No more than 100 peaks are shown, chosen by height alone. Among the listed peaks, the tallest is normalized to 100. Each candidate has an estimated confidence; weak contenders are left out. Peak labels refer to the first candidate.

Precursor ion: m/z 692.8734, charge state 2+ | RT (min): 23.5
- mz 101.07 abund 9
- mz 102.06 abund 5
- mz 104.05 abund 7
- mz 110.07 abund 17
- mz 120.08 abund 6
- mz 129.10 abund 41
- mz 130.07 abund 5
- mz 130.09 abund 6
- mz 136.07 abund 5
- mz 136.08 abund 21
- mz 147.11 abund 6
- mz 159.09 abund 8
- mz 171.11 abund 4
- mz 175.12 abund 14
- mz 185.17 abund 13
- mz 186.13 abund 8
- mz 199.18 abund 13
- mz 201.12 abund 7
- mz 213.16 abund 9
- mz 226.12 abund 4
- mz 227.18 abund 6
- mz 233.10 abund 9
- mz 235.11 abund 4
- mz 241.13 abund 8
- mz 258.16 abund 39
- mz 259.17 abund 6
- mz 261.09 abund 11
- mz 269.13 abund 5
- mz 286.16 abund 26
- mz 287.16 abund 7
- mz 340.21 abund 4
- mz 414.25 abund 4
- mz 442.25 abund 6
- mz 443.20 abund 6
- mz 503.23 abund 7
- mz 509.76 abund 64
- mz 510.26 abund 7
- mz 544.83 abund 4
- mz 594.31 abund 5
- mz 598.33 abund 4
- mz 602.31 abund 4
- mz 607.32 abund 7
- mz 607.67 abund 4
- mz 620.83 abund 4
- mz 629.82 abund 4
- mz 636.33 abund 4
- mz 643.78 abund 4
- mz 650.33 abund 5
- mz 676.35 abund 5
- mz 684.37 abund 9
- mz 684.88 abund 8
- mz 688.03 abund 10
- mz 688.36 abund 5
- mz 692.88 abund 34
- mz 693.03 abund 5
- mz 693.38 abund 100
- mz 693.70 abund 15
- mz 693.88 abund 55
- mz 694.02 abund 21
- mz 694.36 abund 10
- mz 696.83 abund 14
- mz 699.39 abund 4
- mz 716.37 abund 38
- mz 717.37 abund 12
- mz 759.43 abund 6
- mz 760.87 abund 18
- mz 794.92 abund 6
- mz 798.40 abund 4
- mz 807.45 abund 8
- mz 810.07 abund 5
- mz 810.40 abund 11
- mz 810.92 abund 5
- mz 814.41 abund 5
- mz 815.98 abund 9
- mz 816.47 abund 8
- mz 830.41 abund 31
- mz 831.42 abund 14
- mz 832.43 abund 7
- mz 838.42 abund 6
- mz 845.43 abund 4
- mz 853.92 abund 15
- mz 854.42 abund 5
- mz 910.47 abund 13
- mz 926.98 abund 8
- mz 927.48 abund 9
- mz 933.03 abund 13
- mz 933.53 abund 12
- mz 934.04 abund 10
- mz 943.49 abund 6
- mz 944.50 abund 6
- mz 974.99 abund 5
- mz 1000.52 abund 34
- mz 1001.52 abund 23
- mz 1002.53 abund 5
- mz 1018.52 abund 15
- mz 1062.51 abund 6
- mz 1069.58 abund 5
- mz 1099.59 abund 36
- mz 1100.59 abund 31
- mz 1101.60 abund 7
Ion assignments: 175.12 y1; 716.37 y6; 830.41 y7; 943.49 y8; 1000.52 y9; 1099.59 y10; 286.16 b2; 442.25 b4; 258.16 a2; 414.25 a4; 101.07 Imm-Q; 159.09 Imm-W; 259.17 a2 iso1; 287.16 b2 iso1; 717.37 y6 iso1; 831.42 y7 iso1; 832.43 y7 iso2; 944.50 y8 iso1; 1001.52 y9 iso1; 1002.53 y9 iso2; 1100.59 y10 iso1; 1101.60 y10 iso2
Proposed peptide: WVVGINPQTNTR, probability 0.99
Mods: none
Theoretical neutral mass: 1383.7259 Da
Error: +4.6 ppm
Bond coverage: 6 of 11
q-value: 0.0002
Source protein: Protein translocase subunit SecD (secD, A0A8S0WYV4)
Location: 391-402
Organism: Acididesulfobacillus acetoxydans
Order not fixed by the main ion series: W1-V2, P7-T11

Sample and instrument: Source organism: Acididesulfobacillus acetoxydans. Recorded for this sample: strain: DSM 29876; material: cells; medium: anoxic basal medium with glycerol and yeast extract; time: mid-exponential phase; treatment: sulfate as electron acceptor (20 mM sulfate). Proteolytic enzyme: trypsin. MS2 spectra: HCD, acquired on Orbitrap Exploris 480.